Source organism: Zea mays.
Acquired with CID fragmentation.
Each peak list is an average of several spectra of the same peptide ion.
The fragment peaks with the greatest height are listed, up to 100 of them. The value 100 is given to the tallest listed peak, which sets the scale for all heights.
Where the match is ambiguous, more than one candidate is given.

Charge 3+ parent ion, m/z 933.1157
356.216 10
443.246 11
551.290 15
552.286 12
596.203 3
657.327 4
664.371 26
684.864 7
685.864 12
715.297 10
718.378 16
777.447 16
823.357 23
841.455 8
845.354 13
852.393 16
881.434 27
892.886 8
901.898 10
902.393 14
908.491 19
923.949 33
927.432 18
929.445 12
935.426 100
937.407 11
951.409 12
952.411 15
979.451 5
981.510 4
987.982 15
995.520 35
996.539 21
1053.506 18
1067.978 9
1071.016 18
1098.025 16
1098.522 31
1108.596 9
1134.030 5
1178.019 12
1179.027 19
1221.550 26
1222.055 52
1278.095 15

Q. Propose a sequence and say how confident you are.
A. ELLSC[Carbamidomethyl]GYQPDHEPYLSMLLQTFR
Posterior probability: 99%

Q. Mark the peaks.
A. 356.216 [b_3], 443.246 [b_4], 551.290 [y_4], 664.371 [y_5], 684.864 [y_11(2+)], 715.297 [b_12(2+)], 777.447 [y_6], 823.357 [b_7], 845.354 [b_14(2+)], 852.393 [y_21(3+)], 892.886 [b_15-18(2+)], 901.898 [b_15(2+)], 902.393 [b_15(2+) M+1], 908.491 [y_7], 923.949 [y_15(2+)], 927.432 [p-17(3+)], 951.409 [b_8], 979.451 [y_16-17(2+)], 987.982 [y_16(2+)], 995.520 [y_8], 996.539 [y_8 M+1], 1098.025 [y_18(2+)], 1098.522 [y_18(2+) M+1], 1108.596 [y_9], 1178.019 [y_19(2+)], 1179.027 [b_20-18(2+)], 1221.550 [y_20(2+)], 1222.055 [y_20(2+) M+1], 1278.095 [y_21(2+)]